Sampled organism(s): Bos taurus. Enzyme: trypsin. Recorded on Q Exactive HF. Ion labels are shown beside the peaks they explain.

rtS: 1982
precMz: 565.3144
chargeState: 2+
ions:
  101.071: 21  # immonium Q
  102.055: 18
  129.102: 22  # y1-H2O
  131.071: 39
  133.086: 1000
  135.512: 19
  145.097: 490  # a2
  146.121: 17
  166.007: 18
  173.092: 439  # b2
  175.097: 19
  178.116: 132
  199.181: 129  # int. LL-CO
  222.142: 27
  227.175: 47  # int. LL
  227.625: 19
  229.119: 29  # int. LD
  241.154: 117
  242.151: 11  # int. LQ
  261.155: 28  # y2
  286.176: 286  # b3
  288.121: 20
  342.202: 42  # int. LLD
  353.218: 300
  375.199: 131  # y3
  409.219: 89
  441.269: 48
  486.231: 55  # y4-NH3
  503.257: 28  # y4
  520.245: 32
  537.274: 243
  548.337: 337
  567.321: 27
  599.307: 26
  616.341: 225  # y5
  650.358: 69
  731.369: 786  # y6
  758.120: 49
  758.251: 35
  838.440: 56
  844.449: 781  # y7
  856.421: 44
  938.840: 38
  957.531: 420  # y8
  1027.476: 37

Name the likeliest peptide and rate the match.
TALLDLQNNK
Probability: 99%

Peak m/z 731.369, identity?
You are looking at y6 at m/z 731.369, which corresponds to the last 6 residues (DLQNNK), charge 1+.